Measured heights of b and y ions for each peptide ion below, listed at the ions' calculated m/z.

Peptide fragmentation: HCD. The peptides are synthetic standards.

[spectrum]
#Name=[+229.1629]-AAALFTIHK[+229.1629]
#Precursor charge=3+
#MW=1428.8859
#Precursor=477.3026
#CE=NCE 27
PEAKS
(257.17, 890) <y(2)++>
(301.21, 10) <b(1)>
(313.71, 200) <y(3)++>
(364.24, 140) <y(4)++>
(372.24, 20) <b(2)>
(376.28, 530) <y(1)>
(437.77, 60) <y(5)++>
(443.28, 140) <b(3)>
(513.33, 1000) <y(2)>
(527.82, 100) <b(8)++>
(556.37, 400) <b(4)>
(565.35, 10) <y(8)++>
(626.42, 130) <y(3)>
(703.43, 240) <b(5)>
(727.47, 70) <y(4)>
(804.48, 320) <b(6)>
(874.53, 20) <y(5)>
(917.57, 100) <b(7)>

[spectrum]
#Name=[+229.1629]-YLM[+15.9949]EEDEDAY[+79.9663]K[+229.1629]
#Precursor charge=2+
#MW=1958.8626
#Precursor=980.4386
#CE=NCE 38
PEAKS
(376.28, 460) <y(1)>
(393.23, 1000) <b(1)>
(506.32, 590) <b(2)>
(619.31, 230) <y(2)>
(653.35, 50) <b(3)>
(690.34, 720) <y(3)>
(782.40, 40) <b(4)>
(805.37, 190) <y(4)>
(911.44, 20) <b(5)>
(934.41, 170) <y(5)>
(1026.47, 80) <b(6)>
(1049.44, 120) <y(6)>
(1178.48, 50) <y(7)>
(1270.53, 80) <b(8)>
(1307.52, 60) <y(8)>
(1341.57, 30) <b(9)>

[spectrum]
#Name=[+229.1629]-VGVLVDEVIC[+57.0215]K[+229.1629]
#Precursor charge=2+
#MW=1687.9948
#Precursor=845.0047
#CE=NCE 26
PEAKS
(329.24, 750) <b(1)>
(376.28, 340) <y(1)>
(386.26, 180) <b(2)>
(485.33, 720) <b(3)>
(536.31, 600) <y(2)>
(598.41, 590) <b(4)>
(649.39, 420) <y(3)>
(680.89, 20) <y(10)++>
(697.48, 540) <b(5)>
(748.46, 250) <y(4)>
(812.51, 1000) <b(6)>
(877.50, 820) <y(5)>
(941.55, 270) <b(7)>
(992.53, 540) <y(6)>
(1040.62, 310) <b(8)>
(1091.60, 420) <y(7)>
(1153.70, 250) <b(9)>
(1204.68, 450) <y(8)>
(1303.75, 60) <y(9)>
(1313.73, 100) <b(10)>
(1360.77, 430) <y(10)>

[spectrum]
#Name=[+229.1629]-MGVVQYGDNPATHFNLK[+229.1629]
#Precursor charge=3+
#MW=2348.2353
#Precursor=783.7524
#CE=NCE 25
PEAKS
(361.21, 110) <b(1)>
(376.28, 450) <y(1)>
(418.23, 30) <b(2)>
(444.27, 570) <y(5)++>
(489.36, 210) <y(2)>
(494.79, 260) <y(6)++>
(517.30, 210) <b(3)>
(530.31, 30) <y(7)++>
(578.84, 820) <y(8)++>
(603.40, 720) <y(3)>
(616.37, 250) <b(4)>
(635.86, 1000) <y(9)++>
(693.37, 50) <y(10)++>
(721.88, 70) <y(11)++>
(744.43, 380) <b(5)>
(750.47, 910) <y(4)>
(800.39, 300) <b(13)++>
(803.41, 110) <y(12)++>
(867.44, 60) <y(13)++>
(873.93, 310) <b(14)++>
(887.53, 520) <y(5)>
(907.49, 160) <b(6)>
(916.98, 170) <y(14)++>
(930.95, 190) <b(15)++>
(964.51, 50) <b(7)>
(987.49, 180) <b(16)++>
(988.58, 330) <y(6)>
(995.02, 130) <y(16)++>
(1059.61, 90) <y(7)>
(1079.54, 660) <b(8)>
(1156.67, 130) <y(8)>
(1193.58, 570) <b(9)>
(1361.67, 120) <b(11)>
(1462.72, 150) <b(12)>

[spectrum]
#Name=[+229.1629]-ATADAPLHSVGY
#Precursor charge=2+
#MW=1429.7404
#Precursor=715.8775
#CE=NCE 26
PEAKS
(239.10, 50) <y(2)>
(301.21, 30) <b(1)>
(402.26, 10) <b(2)>
(425.20, 20) <y(4)>
(473.29, 20) <b(3)>
(503.78, 660) <b(8)++>
(547.30, 1000) <b(9)++>
(562.26, 190) <y(5)>
(588.32, 830) <b(4)>
(596.83, 250) <b(10)++>
(625.34, 430) <b(11)++>
(659.36, 330) <b(5)>
(756.41, 90) <b(6)>
(772.40, 60) <y(7)>
(843.44, 90) <y(8)>
(869.49, 780) <b(7)>
(1006.55, 70) <b(8)>

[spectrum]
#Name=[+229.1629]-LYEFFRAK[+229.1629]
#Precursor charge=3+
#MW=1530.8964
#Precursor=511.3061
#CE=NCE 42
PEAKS
(302.21, 30) <y(3)++>
(343.25, 510) <b(1)>
(375.74, 50) <y(4)++>
(376.28, 540) <y(1)>
(447.31, 890) <y(2)>
(449.28, 270) <y(5)++>
(506.32, 500) <b(2)>
(513.80, 50) <y(6)++>
(543.30, 100) <b(6)++>
(595.33, 250) <y(7)++>
(603.41, 20) <y(3)>
(635.36, 1000) <b(3)>
(750.48, 20) <y(4)>
(782.43, 310) <b(4)>
(897.55, 20) <y(5)>
(929.50, 80) <b(5)>
(1026.59, 40) <y(6)>
(1189.66, 40) <y(7)>

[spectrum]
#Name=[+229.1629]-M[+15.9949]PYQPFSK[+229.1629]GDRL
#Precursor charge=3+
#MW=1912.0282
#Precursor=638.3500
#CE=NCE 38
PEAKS
(288.20, 545) <y(2)>
(377.21, 341) <b(1)>
(409.26, 68) <y(5)++>
(452.77, 45) <y(6)++>
(460.25, 45) <y(4)>
(574.83, 273) <y(8)++>
(637.32, 91) <b(3)>
(638.86, 182) <y(9)++>
(720.40, 68) <y(10)++>
(765.38, 91) <b(4)>
(768.92, 1000) <y(11)++>
(813.42, 68) <b(10)++>
(817.51, 23) <y(5)>
(904.54, 45) <y(6)>
(1051.61, 45) <y(7)>
(1148.66, 227) <y(8)>
(1536.84, 23) <y(11)>

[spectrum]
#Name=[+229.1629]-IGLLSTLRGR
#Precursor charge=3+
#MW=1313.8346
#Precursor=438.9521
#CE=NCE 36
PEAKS
(175.12, 156) <y(1)>
(232.14, 156) <y(2)>
(251.17, 44) <y(4)++>
(301.69, 44) <y(5)++>
(343.25, 89) <b(1)>
(345.21, 67) <y(6)++>
(388.24, 22) <y(3)>
(400.28, 533) <b(2)>
(401.75, 67) <y(7)++>
(458.29, 44) <y(8)++>
(486.80, 378) <y(9)++>
(501.33, 44) <y(4)>
(513.36, 1000) <b(3)>
(542.36, 67) <b(8)++>
(602.37, 44) <y(5)>
(626.44, 222) <b(4)>
(689.41, 133) <y(6)>
(713.48, 89) <b(5)>
(802.49, 67) <y(7)>
(814.52, 22) <b(6)>
(972.59, 89) <y(9)>